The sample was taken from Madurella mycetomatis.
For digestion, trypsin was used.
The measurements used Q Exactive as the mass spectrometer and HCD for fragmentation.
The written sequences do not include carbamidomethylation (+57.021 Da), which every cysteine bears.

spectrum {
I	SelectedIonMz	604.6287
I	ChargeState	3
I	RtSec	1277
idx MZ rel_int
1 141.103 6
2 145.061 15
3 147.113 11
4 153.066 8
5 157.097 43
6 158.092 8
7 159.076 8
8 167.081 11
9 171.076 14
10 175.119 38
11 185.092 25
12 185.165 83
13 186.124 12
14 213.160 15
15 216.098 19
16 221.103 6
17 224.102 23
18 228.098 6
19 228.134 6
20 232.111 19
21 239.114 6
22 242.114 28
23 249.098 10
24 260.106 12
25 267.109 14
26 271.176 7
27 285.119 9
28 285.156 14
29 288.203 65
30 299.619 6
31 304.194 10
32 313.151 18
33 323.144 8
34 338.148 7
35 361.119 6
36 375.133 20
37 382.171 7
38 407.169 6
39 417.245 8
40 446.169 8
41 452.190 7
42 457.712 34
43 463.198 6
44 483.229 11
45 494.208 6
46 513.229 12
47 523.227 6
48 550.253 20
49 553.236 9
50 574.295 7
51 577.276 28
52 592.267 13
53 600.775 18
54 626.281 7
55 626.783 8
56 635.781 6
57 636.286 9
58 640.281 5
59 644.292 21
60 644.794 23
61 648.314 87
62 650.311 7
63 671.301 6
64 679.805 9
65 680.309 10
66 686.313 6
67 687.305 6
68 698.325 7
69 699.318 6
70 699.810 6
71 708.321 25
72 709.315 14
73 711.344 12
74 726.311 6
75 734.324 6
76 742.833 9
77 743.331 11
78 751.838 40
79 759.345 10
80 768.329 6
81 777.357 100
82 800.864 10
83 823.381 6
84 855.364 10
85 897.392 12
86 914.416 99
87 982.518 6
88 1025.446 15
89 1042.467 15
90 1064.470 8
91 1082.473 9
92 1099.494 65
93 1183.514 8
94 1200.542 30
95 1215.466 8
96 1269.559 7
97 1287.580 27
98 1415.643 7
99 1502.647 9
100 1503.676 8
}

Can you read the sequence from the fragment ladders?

Precursor at m/z 604.6287 and 3+, hence neutral mass 1810.864 Da.

y series | from C-terminus | start H2O + H+ (19.018):
y1 175.119: +156.101 = R
y2 288.203: +113.084 = L/I
y3 417.245: +129.042 = E
y4 577.276: +160.031 = C(+57.02)
y5 648.314: +71.038 = A
y6 777.357: +129.043 = E
y7 914.416: +137.059 = H
y8 1042.467: +128.051 = Q
y9 1099.494: +57.027 = G
y10 1200.542: +101.048 = T
y11 1287.580: +87.038 = S
y(n) 1415.643: +128.063 = a gap that fits Q, or A + G (order open)
Mass difference, last y ion to MH+: 396.23 = unidentified residues

So far the sequence reads <396.23><128.063>STGQHEACELR, with masses in place of the unread parts. L stands for leucine or isoleucine, which have the same mass.

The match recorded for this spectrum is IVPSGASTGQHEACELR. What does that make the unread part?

396.23: IVPS, 396.237 by calculation
128.063: GA, 128.059 by calculation
Peptide mass: 1810.863 Da (calculated).

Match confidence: 0.99
Ion assignments: 175.12: y1; 288.20: y2; 417.25: y3; 577.28: y4; 648.31: y5; 777.36: y6; 914.42: y7; 457.71: y7^2; 1042.47: y8; 1099.49: y9; 550.25: y9^2; 1200.54: y10; 600.78: y10^2; 1287.58: y11; 644.29: y11^2; 679.81: y12^2; 1415.64: y13; 708.32: y13^2; 751.84: y14^2; 213.16: b2; 698.33: b14^2; 158.09: y1-NH3; 271.18: y2-NH3; 759.35: y6-H2O; 897.39: y7-NH3; 1025.45: y8-NH3; 513.23: y8-NH3^2; 1082.47: y9-NH3; 1183.51: y10-NH3; 592.27: y10-NH3^2; 1269.56: y11-H2O; 635.78: y11-NH3^2; 671.30: y12-NH3^2; 699.32: y13-H2O^2; 699.81: y13-NH3^2; 742.83: y14-H2O^2; 743.33: y14-NH3^2; 185.17: a2; 145.06: internal-SG; 157.10: internal-PS-CO; 159.08: internal-AS; 167.08: internal-PS-H2O; 185.09: internal-PS; 216.10: internal-SGA; 224.10: internal-PSG-H2O; 239.11: internal-HE-CO; 242.11: internal-PSG; 249.10: internal-HE-H2O; 267.11: internal-HE; 313.15: internal-PSGA; 338.15: internal-HEA; 361.12: internal-EAC; 452.19: internal-GQHE; 636.29: y11-NH3^2 isotope; 644.79: y11^2 isotope; 680.31: y12^2 isotope